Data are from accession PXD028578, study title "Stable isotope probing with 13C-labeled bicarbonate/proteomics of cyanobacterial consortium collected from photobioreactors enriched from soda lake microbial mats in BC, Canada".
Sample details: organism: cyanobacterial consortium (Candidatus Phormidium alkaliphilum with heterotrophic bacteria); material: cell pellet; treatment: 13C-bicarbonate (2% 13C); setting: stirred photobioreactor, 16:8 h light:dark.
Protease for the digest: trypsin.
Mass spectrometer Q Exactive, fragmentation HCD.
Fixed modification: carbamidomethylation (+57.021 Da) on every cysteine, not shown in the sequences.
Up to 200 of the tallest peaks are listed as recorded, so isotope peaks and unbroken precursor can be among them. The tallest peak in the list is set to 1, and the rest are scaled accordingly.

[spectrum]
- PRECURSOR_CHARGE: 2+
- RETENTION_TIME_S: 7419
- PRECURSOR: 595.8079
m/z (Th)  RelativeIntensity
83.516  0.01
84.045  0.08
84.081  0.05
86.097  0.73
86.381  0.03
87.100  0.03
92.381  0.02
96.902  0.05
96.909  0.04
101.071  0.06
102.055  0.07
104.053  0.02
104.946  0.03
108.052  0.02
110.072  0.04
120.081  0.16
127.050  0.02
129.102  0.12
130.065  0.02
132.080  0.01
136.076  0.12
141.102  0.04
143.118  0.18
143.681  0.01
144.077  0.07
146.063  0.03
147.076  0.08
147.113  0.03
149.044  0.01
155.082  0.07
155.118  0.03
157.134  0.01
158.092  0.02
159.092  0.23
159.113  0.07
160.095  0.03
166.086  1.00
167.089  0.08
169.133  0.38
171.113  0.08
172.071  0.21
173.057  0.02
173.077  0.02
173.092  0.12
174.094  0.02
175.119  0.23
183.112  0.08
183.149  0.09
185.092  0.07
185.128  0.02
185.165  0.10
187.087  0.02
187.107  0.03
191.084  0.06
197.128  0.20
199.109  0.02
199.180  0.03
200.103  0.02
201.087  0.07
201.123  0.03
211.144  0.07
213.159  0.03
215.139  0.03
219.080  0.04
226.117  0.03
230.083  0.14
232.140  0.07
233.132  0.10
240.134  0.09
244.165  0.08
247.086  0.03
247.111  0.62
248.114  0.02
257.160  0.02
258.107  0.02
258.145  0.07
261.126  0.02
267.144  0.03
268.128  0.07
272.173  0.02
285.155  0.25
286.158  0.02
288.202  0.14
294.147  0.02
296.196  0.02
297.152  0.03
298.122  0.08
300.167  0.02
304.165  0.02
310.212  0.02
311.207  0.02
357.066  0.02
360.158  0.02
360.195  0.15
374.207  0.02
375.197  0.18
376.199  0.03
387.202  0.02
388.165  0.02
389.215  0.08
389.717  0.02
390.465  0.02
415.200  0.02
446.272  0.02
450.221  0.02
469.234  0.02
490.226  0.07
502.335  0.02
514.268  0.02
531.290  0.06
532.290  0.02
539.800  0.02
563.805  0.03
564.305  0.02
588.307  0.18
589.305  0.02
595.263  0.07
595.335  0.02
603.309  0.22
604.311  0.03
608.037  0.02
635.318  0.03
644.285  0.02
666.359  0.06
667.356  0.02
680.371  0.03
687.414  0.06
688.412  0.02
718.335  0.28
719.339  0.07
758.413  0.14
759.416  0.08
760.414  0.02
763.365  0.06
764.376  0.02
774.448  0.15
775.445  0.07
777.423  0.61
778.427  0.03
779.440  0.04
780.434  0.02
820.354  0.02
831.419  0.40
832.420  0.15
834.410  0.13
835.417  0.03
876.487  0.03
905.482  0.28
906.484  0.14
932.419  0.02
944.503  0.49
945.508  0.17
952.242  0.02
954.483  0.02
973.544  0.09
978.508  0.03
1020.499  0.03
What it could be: {"VM(ox)IIDLDAER": 0.99}
PTMs: oxidation on M2
Molecular formula: C50H87N13O18S
Calculated monoisotopic mass: 1189.6013 Da
Precursor error: -0.0 ppm
Cleavages seen: 7 of 9
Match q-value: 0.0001
Explained peaks: 84.045 -> imm(E-H2O) | 86.097 -> imm(L/I) | 87.100 -> imm(L/I) isotope | 102.055 -> imm(E) | 104.053 -> imm(M) | 158.092 -> y1-NH3 | 175.119 -> y1 | 183.112 -> b2-CH4SO | 247.111 -> b2 | 248.114 -> b2 isotope | 296.196 -> b3-CH4SO | 360.195 -> b3 | 374.207 -> internal-M(ox)II | 375.197 -> y3 | 376.199 -> y3 isotope | 490.226 -> y4 | 563.805 -> prec-CH4SO 2+ | 564.305 -> prec-CH4SO 2+ isotope | 588.307 -> b5 | 589.305 -> b5 isotope | 603.309 -> y5 | 604.311 -> y5 isotope | 718.335 -> y6 | 719.339 -> y6 isotope | 831.419 -> y7 | 832.420 -> y7 isotope | 944.503 -> y8 | 945.508 -> y8 isotope